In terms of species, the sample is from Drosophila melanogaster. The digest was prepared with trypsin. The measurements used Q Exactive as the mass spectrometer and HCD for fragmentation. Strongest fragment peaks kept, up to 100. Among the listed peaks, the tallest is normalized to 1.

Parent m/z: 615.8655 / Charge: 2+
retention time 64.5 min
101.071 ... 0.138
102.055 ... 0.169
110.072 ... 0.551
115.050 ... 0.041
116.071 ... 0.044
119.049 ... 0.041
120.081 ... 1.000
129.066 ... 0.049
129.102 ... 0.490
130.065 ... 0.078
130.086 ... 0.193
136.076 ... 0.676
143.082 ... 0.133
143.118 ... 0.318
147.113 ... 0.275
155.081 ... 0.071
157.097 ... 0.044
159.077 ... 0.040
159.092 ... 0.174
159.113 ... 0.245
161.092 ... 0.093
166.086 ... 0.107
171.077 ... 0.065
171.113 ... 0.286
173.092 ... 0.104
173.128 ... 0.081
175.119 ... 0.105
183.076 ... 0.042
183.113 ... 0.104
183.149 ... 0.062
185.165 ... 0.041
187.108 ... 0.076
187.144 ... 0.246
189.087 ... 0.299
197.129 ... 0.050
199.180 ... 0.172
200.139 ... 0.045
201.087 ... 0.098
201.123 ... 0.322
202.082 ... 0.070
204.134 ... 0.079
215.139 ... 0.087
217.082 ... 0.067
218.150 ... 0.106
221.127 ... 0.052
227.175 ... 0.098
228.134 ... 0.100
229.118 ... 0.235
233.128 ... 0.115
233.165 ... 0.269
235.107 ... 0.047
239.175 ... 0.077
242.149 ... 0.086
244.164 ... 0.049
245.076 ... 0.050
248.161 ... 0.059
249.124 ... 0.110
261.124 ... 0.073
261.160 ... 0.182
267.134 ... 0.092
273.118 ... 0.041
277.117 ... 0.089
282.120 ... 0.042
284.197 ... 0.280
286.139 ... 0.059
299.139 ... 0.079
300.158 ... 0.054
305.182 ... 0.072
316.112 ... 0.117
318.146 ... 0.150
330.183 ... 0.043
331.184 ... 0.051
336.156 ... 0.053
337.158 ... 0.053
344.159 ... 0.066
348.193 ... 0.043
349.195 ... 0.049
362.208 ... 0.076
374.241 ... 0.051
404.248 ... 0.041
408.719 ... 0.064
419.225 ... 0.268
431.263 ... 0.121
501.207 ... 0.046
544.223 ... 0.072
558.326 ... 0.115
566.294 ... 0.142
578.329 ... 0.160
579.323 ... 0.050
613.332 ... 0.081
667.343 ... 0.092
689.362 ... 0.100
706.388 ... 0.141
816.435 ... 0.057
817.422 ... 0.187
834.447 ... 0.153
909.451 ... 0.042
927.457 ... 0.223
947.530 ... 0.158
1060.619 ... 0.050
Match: GILLQQFGGVAK
Estimated confidence: 0.99
Other candidates: none
Modified residues: none | Molecular formula: C57H95N15O15 | Mass error: +2.6 ppm | Backbone bonds with an ion: 9 of 11 | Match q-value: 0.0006 | Protein: DNA replication licensing factor Mcm6 (Mcm6, Q9V461) | Location: 359-370 | Species: Drosophila melanogaster
Peak assignments: 120.081 imm F | 129.102 y1-H2O | 201.123 y2-NH3 | 143.118 a2 | 171.113 b2 | 284.197 b3 | 147.113 y1 | 130.086 y1-NH3 | 817.422 y8-NH3 | 578.329 y6 | 947.530 y9 | 834.447 y8 | 706.388 y7 | 101.071 imm Q | 431.263 y5 | 218.150 y2 | 228.134 GVA internal | 689.362 y7-NH3 | 374.241 y4 | 1060.619 y10 | 200.139 y2-H2O